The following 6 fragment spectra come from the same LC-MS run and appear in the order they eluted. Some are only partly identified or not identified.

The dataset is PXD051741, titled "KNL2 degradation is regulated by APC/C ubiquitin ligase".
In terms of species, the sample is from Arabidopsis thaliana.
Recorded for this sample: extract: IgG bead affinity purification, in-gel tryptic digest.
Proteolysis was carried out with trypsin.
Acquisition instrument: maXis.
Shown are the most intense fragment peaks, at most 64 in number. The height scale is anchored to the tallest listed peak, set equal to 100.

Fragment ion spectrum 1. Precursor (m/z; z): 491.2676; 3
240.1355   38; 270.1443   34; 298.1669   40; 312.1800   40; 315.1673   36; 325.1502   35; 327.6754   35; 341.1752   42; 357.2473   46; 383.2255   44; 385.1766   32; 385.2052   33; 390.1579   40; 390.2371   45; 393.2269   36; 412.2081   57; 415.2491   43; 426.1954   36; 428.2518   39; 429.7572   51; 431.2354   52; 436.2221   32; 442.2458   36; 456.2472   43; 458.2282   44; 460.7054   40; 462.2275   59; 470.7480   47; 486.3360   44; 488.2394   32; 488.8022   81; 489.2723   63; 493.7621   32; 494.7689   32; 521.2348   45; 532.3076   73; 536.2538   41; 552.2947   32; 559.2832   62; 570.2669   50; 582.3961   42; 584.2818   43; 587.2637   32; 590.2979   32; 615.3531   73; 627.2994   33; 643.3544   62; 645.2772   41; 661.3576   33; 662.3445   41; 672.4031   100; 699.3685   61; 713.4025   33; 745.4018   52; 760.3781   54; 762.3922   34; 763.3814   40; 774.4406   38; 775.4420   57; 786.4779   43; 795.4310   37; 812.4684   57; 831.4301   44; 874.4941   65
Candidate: KVEGFHIETNVAK, probability 0.90
Precursor error: -1.4 ppm | Order taken from the database: K1-F5, T9-K13
Ion assignments:
341.1752,b6-NH3^2
456.2472,y8^2
462.2275,b8-NH3^2
470.7480,b8^2
532.3076,y5
661.3576,y6
774.4406,y7

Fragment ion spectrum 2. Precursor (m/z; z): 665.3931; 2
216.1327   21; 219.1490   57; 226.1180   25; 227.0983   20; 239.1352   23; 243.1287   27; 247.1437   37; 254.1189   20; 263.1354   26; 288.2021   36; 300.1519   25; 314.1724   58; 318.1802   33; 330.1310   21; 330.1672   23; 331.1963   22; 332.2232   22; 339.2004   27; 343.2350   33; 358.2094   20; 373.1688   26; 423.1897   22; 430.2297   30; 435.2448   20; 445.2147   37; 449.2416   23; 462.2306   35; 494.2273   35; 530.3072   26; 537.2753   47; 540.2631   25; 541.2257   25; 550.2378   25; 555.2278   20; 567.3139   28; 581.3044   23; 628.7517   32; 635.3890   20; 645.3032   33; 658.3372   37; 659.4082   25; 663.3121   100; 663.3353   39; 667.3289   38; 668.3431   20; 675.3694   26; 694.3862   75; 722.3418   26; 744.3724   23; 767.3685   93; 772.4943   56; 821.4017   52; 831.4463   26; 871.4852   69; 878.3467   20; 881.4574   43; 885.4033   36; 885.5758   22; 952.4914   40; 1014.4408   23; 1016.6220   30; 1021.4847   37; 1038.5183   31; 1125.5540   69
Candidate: ALEMILTSKPVK, probability 0.90
Precursor error: -1.6 ppm | Order taken from the database: A1-E3, T7-K9, P10-K12
Ion assignments:
314.1724,b3
343.2350,y3
445.2147,b4
659.4082,y6
772.4943,y7
885.5758,y8
1016.6220,y9

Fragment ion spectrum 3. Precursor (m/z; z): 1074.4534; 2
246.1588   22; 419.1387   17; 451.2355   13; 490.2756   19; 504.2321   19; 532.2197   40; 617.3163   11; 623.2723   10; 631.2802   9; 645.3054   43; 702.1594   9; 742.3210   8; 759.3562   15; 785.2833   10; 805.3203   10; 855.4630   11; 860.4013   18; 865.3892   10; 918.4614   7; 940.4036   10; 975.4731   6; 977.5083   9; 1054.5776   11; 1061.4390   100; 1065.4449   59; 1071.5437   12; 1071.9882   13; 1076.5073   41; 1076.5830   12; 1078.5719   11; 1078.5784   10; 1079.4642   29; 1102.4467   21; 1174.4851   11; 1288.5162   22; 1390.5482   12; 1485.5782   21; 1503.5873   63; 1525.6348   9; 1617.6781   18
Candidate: SDTDIINTDANDSYGDFER, probability 0.90
Precursor error: -0.2 ppm | Order taken from the database: S1-D4, D9-A10, N11-Y14, G15-D16, F17-R19
Ion assignments:
419.1387,b4
451.2355,y3
504.2321,a5
532.2197,b5
617.3163,a6
623.2723,y5
645.3054,b6
742.3210,b7-NH3
759.3562,b7
860.4013,b8
865.3892,y15^2
1065.4449,p-H2O^2
1102.4467,y9
1288.5162,y11
1485.5782,y13-H2O
1503.5873,y13
1525.6348,b14

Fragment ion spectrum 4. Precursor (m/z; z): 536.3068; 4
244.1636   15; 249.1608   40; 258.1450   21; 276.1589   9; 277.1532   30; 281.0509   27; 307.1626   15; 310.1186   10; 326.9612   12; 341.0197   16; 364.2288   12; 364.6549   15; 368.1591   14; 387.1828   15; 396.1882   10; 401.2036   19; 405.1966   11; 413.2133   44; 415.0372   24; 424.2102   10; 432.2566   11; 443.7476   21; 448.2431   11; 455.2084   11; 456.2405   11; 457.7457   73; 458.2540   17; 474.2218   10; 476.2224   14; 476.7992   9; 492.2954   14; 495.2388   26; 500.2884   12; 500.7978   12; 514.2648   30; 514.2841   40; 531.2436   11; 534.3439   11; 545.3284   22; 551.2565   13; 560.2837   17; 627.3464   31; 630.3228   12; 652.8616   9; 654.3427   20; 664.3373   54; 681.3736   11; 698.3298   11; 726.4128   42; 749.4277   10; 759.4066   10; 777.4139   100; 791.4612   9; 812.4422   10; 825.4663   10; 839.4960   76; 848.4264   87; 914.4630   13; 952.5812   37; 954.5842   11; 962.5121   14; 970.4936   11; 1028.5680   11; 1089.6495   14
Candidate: YLLGDHAGLIHLLVITHEK, probability 0.99
Precursor error: -0.8 ppm | Order taken from the database: Y1-L2, L3-I10, E18-K19
Ion assignments:
249.1608,a2
258.1450,y2-H2O
276.1589,y2
277.1532,b2
368.1591,int. THE
396.1882,y3-NH3
405.1966,b8-H2O^2
413.2133,y3
476.7992,y8^2
514.2648,y4
545.3284,y9^2
627.3464,y5
726.4128,y6
749.4277,b14-H2O^2
839.4960,y7
952.5812,y8
1089.6495,y9

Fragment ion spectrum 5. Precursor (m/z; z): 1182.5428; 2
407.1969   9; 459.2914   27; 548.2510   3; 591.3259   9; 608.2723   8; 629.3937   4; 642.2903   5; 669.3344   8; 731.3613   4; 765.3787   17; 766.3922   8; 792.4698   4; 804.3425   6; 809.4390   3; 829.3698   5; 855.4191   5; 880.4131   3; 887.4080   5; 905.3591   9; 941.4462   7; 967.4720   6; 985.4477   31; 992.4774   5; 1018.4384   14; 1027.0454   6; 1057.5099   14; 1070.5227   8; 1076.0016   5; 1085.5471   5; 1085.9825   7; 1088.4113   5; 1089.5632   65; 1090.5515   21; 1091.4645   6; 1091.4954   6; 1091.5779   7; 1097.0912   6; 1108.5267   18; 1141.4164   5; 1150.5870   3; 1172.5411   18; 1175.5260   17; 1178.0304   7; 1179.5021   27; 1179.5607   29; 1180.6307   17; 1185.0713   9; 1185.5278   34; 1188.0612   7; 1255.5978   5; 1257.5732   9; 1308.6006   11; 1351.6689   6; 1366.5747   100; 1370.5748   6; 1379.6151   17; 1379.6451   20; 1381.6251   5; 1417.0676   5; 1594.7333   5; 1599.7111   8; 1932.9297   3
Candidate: VDIDQADEVAEADEVSSALMEK, probability 0.90
Precursor error: +1.0 ppm | Order taken from the database: V1-V9, D13-V15, A18-L19, M20-K22
Ion assignments:
407.1969,y3
591.3259,y5
765.3787,y7
985.4477,b9
1091.4954,y10-NH3
1108.5267,y10
1179.5607,y11
1185.5278,b11
1308.6006,y12
1379.6451,y13
1599.7111,b15

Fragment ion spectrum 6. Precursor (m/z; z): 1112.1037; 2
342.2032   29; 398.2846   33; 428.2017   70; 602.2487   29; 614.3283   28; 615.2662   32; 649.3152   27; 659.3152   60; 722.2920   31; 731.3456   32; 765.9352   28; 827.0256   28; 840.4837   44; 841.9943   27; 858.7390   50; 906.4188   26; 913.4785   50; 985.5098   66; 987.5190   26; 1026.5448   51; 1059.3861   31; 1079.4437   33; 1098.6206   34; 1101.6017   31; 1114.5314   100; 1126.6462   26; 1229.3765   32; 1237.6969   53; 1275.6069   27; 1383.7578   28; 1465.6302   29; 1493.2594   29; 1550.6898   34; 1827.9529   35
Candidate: ALVIVEDTNAVLAALASSFYR, probability 0.60; none of these, probability 0.40
Ion assignments:
659.3152,y5
985.5098,y9
1026.5448,b10